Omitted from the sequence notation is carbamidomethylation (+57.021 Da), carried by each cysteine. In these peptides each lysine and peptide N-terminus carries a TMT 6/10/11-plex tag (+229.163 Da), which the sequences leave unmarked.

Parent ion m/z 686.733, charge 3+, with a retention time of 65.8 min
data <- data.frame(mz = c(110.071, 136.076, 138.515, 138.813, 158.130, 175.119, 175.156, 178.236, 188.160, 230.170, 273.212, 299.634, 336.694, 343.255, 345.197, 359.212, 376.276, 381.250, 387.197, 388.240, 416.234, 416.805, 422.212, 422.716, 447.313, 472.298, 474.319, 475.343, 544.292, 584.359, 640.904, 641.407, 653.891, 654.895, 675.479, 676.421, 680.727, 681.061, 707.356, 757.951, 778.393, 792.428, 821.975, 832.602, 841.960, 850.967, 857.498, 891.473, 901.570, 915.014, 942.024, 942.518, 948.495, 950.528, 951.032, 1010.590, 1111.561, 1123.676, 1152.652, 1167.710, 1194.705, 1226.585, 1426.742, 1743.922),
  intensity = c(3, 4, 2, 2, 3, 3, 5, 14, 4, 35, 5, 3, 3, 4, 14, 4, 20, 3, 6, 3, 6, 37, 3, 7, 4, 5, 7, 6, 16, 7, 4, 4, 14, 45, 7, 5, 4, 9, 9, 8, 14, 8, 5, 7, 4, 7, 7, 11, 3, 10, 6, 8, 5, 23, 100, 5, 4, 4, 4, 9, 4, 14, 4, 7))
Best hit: DAQYALGYDKVK, very high
Calculated mass: 2057.1766 Da; Bonds covered: 11 of 11; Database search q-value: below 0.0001; Protein match: Complement factor B (CFB, A0ABI7YSR0); Location: 662-673; Measured neutral mass: 2057.177 Da; Residues whose order the peaks leave open: none
Fragment annotation:
- 136.076: immonium Y
- 230.170: cleaved tag
- 345.197: b1
- 376.276: y1
- 388.240: a2
- 416.234: b2
- 416.805: y3 2+
- 474.319: y4 2+
- 475.343: y2
- 544.292: b3
- 584.359: y6 2+
- 640.904: y7 2+
- 641.407: y7 2+ 13C
- 676.421: y8 2+
- 680.727: precursor-H2O 3+
- 681.061: precursor-NH3 3+
- 707.356: b4
- 757.951: y9 2+
- 778.393: b5
- 792.428: b10 2+
- 821.975: y10 2+
- 832.602: y3
- 841.960: b11 2+
- 857.498: y11 2+
- 891.473: b6
- 948.495: b7
- 1111.561: b8
- 1167.710: y6
- 1226.585: b9

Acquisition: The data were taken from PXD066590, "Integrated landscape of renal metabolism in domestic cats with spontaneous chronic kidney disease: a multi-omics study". The sample was obtained from Felis catus. Proteolysis was carried out with trypsin. The data come from Orbitrap Fusion Lumos.